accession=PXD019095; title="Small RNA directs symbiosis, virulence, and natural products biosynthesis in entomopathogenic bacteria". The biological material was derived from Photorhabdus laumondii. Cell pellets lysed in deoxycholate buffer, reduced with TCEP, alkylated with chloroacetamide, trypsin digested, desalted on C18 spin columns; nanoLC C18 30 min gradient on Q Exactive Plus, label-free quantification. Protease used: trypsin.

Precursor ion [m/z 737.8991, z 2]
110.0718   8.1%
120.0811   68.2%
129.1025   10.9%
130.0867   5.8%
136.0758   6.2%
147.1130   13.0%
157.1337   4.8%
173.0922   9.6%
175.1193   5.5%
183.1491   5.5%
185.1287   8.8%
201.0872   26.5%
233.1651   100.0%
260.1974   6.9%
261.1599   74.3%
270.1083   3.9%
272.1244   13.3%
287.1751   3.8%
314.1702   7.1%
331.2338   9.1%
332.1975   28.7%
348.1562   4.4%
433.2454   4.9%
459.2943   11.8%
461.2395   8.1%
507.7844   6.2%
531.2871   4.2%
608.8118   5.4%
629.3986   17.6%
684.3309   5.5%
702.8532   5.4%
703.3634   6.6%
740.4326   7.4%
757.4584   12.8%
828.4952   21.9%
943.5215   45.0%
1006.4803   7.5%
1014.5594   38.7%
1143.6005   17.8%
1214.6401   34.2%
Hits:
- FLAEADAQGLQALK | 0.99
Chemical formula: C66H107N17O21; Calculated mass: 1473.7827 Da; Intensity explained: 89%; Cleavages seen: 11 of 13; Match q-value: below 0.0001; From protein: Phosphoserine aminotransferase (serC, Q7N6D6); Location: 313-326; Taxon: Photorhabdus laumondii; Stretches of unproven order: F1-L2, G9-L10
Assignments: F immonium = 120.0811, y1-H2O = 129.1025, y1-NH3 = 130.0867, y1 = 147.1130, int. LA-CO = 157.1337, int. AE-CO = 173.0922, int. LA = 185.1287, int. AE = 201.0872, a2 = 233.1651, y2 = 260.1974, b2 = 261.1599, int. AEA = 272.1244, int. LAE = 314.1702, y3 = 331.2338, b3 = 332.1975, a4 = 433.2454, y4 = 459.2943, b4 = 461.2395, y10++ = 507.7844, y6 = 629.3986, y7-NH3 = 740.4326, y7 = 757.4584, y8 = 828.4952, y9 = 943.5215, y10 = 1014.5594, y11 = 1143.6005, y12 = 1214.6401